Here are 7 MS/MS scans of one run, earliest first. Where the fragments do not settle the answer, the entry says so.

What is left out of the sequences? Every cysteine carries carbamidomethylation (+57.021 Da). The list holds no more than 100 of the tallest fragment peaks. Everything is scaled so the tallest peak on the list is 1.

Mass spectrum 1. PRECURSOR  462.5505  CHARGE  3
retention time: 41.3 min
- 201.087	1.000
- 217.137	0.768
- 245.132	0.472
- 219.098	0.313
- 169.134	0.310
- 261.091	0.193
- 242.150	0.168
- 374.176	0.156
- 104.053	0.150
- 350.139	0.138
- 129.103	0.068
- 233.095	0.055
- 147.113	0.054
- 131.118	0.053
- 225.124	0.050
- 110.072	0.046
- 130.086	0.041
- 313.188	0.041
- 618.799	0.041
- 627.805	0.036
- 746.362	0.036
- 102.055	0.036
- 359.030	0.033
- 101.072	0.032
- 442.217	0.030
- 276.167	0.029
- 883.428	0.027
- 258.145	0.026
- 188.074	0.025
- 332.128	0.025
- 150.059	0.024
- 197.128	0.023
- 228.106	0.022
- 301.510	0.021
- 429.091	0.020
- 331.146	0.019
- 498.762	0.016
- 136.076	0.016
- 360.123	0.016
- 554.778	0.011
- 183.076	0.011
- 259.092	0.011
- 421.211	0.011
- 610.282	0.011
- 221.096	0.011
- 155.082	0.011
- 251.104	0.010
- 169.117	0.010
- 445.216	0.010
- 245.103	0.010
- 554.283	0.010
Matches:
1. MEELHN[Deamidated]QEVQK (confidence 0.45)
2. MEELHNQEVQ[Deamidated]K (confidence 0.25)
3. MEELHNQ[Deamidated]EVQK (confidence 0.20)
The site of the modification is ambiguous.
Precursor neutral mass: 1384.630 Da
Peaks accounted for (top candidate):
101.072: Imm-Q
102.055: Imm-E
104.053: Imm-M
110.072: Imm-H
129.103: y1-H2O+
130.086: y1-NH3+
147.113: y1+
233.095: a2+
258.145: y2-NH3+
261.091: b2+
442.217: y7++
498.762: y8++
554.283: y9-H2O++
618.799: y10-H2O++
627.805: y10++
746.362: y6+
883.428: y7+

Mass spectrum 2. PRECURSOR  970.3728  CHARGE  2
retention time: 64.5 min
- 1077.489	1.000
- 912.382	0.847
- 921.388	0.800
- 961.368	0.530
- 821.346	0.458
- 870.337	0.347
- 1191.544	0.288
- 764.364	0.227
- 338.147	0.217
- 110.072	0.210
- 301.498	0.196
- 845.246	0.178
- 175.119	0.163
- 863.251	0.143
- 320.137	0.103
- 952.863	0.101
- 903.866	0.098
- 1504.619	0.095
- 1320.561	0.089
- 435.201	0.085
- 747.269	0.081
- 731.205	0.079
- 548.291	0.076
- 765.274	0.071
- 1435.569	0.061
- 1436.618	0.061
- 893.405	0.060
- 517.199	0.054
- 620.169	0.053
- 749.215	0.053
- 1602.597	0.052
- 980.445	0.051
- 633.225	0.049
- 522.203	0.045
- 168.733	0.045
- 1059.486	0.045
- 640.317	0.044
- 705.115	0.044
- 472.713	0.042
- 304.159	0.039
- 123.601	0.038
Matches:
1. EAHS[Phospho]DENPSESELMER (confidence 0.99)
Formula: C73H115N22O36PS
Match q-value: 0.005
Protein: Rho guanine nucleotide exchange factor 12 (ARHGEF12, A0A8V1A4M4)
Position in protein: 1431-1446
Species: Gallus gallus
Precursor neutral mass: 1938.731 Da
Peaks accounted for:
110.072: Imm-H
175.119: y1+
304.159: y2+
320.137: b3-H2O+
338.147: b3+
435.201: y3+
522.203: b5-H3PO4+
548.291: y4+
620.169: b5+
731.205: b6-H2O+
749.215: b6+
764.364: y6+
765.274: b7-H3PO4+
821.346: y14-H3PO4++
845.246: b7-H2O+
863.251: b7+
870.337: y14++
893.405: y7+
921.388: precursor-H3PO4++
961.368: precursor-H2O++
980.445: y8+
1059.486: y9-H2O+
1077.489: y9+
1191.544: y10+
1320.561: y11+
1504.619: y13-H3PO4+
1602.597: y13+

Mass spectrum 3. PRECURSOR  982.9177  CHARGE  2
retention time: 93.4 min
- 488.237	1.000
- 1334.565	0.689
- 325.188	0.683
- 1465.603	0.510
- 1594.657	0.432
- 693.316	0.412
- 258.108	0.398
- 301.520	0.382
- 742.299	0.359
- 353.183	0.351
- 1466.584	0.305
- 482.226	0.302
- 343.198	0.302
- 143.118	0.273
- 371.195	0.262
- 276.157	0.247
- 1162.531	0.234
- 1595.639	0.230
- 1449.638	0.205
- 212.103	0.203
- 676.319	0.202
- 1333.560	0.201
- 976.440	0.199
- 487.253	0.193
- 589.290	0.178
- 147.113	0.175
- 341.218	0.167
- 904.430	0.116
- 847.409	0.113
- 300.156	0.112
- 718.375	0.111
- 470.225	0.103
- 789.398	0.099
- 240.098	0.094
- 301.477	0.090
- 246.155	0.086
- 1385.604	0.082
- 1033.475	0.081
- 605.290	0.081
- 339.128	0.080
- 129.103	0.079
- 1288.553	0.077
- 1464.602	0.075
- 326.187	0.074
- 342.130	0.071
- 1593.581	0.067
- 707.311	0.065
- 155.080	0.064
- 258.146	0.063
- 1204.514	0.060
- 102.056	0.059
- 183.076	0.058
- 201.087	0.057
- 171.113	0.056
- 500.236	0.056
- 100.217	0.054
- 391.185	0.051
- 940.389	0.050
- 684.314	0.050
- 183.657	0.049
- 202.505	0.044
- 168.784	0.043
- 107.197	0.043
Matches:
1. EAGIEMGDEEDLSTPN[Deamidated]EK (confidence 0.99)
Formula: C79H125N19O37S
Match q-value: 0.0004
Precursor neutral mass: 1963.821 Da
Peaks accounted for:
102.056: a1+
129.103: y1-H2O+
143.118: internal GI-CO
147.113: y1+
171.113: internal GI
183.076: b2-H2O+
201.087: b2+
240.098: b3-H2O+
258.108: b3+
258.146: y2-H2O+
276.157: y2+
300.156: internal GIE
342.130: internal PN[Deamidated]E
343.198: a4+
353.183: b4-H2O+
371.195: b4+
391.185: y3+
470.225: y4-H2O+
482.226: b5-H2O+
488.237: y4+
500.236: b5+
589.290: y5+
676.319: y6+
789.398: y7+
904.430: y8+
1033.475: y9+
1162.531: y10+
1334.565: y12+
1465.603: y13+
1594.657: y14+

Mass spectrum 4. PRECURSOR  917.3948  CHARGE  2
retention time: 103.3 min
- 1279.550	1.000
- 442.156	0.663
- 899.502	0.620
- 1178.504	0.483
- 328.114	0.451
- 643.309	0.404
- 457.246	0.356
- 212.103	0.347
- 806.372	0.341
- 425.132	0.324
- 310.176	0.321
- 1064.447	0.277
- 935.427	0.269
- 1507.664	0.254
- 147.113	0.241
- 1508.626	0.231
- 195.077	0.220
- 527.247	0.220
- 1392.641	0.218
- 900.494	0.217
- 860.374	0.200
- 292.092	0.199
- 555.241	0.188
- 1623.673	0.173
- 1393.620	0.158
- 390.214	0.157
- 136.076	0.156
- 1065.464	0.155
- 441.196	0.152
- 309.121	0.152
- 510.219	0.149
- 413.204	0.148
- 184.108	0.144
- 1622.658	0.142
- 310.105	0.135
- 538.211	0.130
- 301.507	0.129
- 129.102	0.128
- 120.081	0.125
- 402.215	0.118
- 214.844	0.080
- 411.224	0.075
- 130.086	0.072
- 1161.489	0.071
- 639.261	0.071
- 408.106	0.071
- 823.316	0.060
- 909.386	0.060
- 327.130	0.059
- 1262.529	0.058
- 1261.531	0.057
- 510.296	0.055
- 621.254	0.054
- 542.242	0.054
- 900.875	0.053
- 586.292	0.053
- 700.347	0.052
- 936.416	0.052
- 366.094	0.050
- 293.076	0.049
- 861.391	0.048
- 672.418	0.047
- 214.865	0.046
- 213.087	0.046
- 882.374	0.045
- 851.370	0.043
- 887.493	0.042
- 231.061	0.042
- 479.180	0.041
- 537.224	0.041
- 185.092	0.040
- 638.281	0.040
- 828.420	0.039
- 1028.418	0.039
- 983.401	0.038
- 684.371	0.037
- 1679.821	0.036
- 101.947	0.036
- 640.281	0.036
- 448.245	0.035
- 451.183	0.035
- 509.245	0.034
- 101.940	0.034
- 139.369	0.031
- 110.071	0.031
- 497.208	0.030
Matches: no confident match
Precursor neutral mass: 1832.775 Da

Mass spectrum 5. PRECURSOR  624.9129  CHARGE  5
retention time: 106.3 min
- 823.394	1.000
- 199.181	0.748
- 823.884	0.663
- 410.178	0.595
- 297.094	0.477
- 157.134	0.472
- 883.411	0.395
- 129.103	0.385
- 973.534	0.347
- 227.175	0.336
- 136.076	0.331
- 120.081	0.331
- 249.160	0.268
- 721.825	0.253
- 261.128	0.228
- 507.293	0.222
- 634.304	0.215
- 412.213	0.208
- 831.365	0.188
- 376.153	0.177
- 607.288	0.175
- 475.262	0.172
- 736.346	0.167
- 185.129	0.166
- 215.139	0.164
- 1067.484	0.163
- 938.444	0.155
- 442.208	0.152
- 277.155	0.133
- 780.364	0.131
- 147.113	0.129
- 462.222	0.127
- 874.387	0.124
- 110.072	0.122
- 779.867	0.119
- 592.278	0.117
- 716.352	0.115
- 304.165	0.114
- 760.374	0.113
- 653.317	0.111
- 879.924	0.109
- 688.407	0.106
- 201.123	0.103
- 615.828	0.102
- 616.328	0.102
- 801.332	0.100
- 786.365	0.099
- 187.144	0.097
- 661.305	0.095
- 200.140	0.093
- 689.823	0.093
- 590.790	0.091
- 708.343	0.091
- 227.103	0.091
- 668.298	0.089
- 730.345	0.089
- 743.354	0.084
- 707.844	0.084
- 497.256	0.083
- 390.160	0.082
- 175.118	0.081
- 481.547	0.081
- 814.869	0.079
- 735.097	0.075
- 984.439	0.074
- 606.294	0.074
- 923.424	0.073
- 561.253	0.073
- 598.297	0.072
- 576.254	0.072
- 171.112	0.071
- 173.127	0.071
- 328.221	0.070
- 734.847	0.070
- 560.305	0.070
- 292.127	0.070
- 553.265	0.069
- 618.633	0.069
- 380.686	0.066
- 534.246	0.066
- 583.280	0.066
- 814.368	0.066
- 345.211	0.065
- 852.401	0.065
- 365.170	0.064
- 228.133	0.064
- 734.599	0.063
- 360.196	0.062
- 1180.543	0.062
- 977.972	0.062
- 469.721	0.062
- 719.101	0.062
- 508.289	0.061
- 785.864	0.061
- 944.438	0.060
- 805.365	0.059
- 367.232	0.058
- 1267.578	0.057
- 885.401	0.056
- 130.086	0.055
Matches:
1. ALSDHHVYLEGTLLKPN[Deamidated]M[Oxidation]VTPGHSCPTK at M+1 (confidence 0.90)
Formula: C136H215N37O43S2
Protein: Fructose-bisphosphate aldolase (ALDOC, A0A8V1AIR0)
Position in protein: 223-250
Species: Gallus gallus
Precursor neutral mass: 3119.528 Da (M+1 peak)
Peaks accounted for:
110.072: Imm-H
129.103: y1-H2O+
130.086: y1-NH3+
136.076: Imm-Y
147.113: y1+
157.134: a2+
185.129: b2+
328.221: internal TLL
345.211: y3+
365.170: y6++
380.686: b7++
442.208: y8++
462.222: b8++
481.547: y13+++
583.280: b10++
592.278: y5+
653.317: b12-H2O++
661.305: b6+
689.823: y13-CH4SO++
721.825: y13++
760.374: b7+
785.864: y14++
786.365: y7+
883.411: y8+
923.424: b8+
977.972: y18++
984.439: y9+

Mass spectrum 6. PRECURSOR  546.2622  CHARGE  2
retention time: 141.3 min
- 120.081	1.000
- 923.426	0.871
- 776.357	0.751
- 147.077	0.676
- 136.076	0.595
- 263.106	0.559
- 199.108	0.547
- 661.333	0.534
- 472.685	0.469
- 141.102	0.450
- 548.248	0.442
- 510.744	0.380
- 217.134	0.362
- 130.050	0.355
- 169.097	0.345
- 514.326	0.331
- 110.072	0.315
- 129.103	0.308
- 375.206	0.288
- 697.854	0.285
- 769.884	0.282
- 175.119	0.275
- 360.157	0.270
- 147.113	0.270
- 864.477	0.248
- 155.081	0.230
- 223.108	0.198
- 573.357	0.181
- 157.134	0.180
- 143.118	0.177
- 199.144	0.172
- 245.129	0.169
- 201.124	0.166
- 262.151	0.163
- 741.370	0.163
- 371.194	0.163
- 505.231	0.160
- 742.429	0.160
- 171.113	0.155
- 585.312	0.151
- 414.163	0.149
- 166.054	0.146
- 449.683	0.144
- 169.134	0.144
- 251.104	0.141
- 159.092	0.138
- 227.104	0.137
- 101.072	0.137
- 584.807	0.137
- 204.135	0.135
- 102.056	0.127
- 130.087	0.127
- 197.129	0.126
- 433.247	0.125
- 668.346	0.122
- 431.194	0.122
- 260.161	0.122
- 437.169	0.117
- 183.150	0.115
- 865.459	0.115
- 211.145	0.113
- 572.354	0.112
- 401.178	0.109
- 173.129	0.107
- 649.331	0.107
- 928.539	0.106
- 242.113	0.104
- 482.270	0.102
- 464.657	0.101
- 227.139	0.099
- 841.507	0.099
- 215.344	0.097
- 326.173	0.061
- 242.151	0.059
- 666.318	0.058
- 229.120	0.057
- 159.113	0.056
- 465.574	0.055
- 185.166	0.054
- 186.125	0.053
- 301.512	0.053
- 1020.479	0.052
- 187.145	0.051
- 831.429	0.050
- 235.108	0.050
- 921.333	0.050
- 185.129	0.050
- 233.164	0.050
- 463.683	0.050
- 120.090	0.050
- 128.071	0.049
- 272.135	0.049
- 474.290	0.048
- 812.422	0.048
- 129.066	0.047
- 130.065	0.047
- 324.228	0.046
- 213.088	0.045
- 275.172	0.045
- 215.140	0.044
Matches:
1. APFDLFEN[Ammonia-loss]R (confidence 0.75)
Precursor neutral mass: 1090.510 Da
Peaks accounted for:
102.056: Imm-E
120.081: Imm-F
141.102: a2+
169.097: b2+
175.119: y1+
272.135: y2+
360.157: internal PFD
401.178: y3+
431.194: b4+
505.231: internal DLFE
510.744: y8++
548.248: y4+
661.333: y5+
776.357: y6+
923.426: y7+
1020.479: y8+

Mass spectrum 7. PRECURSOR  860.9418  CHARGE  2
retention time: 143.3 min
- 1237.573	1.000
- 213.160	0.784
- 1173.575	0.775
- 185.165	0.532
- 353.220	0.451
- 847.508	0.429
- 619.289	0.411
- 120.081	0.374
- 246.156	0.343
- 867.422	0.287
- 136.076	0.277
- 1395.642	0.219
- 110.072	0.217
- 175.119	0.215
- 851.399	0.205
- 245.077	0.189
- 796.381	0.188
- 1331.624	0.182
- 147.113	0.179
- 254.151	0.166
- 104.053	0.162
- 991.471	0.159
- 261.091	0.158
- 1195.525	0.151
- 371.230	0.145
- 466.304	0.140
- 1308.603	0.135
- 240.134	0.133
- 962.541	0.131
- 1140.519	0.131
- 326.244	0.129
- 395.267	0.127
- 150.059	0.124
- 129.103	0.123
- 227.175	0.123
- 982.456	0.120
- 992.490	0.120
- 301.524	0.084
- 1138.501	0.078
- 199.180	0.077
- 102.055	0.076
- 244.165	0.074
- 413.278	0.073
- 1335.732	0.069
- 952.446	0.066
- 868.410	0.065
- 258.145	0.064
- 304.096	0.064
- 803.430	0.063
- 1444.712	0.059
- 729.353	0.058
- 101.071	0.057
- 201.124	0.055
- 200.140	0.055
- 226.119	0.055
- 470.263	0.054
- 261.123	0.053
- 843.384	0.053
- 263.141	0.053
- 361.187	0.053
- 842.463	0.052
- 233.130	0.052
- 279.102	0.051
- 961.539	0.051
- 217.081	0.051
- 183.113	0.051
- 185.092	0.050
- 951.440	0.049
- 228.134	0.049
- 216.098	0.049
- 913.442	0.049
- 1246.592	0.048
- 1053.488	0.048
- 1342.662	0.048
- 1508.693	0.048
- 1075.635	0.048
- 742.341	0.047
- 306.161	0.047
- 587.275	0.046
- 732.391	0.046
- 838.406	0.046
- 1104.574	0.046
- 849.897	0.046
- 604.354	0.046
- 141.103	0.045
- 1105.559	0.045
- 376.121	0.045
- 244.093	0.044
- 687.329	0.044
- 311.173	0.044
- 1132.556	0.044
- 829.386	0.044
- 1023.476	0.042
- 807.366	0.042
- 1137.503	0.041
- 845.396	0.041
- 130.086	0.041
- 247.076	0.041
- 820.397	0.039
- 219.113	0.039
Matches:
1. VIISAPSADAPMFVM[Oxidation]GV (confidence 0.65)
2. VIISAPSADAPM[Oxidation]FVMGV (confidence 0.25)
The site of the modification is ambiguous.
Precursor neutral mass: 1719.869 Da
Peaks accounted for (top candidate):
104.053: Imm-M
120.081: Imm-F
185.165: a2+
213.160: b2+
258.145: y3-CH4SO+
326.244: b3+
395.267: b4-H2O+
413.278: b4+
466.304: b5-H2O+
796.381: y7+
867.422: y8+
982.456: y9+
1053.488: y10+
1140.519: y11+
1173.575: y12-CH4SO+
1237.573: y12+
1308.603: y13+
1395.642: y14+
1508.693: y15+

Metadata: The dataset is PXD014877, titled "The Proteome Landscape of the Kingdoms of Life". Experimental condition: organism: Gallus gallus; fraction: high-pH fraction 7. Protein cleavage by trypsin. Fragment spectra were generated by HCD and measured on Q Exactive.